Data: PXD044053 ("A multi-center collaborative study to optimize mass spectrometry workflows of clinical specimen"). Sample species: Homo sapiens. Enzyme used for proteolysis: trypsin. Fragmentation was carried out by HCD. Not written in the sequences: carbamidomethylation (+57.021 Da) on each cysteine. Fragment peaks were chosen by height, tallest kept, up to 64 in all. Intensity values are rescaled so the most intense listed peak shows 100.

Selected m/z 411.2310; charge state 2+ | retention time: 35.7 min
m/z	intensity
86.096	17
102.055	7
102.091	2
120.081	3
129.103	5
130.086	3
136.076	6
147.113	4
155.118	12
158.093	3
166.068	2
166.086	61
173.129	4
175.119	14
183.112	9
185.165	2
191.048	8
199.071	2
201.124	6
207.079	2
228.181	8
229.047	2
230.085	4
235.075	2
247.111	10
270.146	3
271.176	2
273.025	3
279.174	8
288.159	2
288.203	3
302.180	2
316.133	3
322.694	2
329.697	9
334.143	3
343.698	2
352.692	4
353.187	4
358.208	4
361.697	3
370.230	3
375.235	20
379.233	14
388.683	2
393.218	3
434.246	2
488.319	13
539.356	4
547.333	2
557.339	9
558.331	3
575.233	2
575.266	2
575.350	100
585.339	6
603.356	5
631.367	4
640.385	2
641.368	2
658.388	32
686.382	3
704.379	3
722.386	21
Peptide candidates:
- VM[+15.9949]SISIR - high
Modifications: oxidation on M2
Molecular formula: C34H64N10O11S
Calculated mass: 820.4477 Da
Explained intensity: 64%
Bonds covered: 6 of 6
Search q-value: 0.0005
From protein: Macrophage colony-stimulating factor 1 receptor (CSF1R, P07333)
Protein positions: 186-192
Organism: Homo sapiens
Precursor neutral mass: 820.447 Da
Residues whose order the peaks leave open: none
Explained peaks:
86.10 immonium L/I
158.09 y1-17
173.13 int(SI-28)
175.12 y1
183.11 b2-64
201.12 int(SI)
207.08 int(M[+15.9949]S-28)
235.08 int(M[+15.9949]S)
247.11 b2
270.15 b3-64
271.18 y2-17
279.17 y5-18^2
288.20 y2
316.13 b3-18
329.70 y6-64^2
334.14 b3
352.69 y6-18^2
353.19 y6-17^2
358.21 y3-17
361.70 y6^2
375.24 y3
379.23 prec-64^2
488.32 y4
557.34 y5-18
575.35 y5
658.39 y6-64
704.38 y6-18
722.39 y6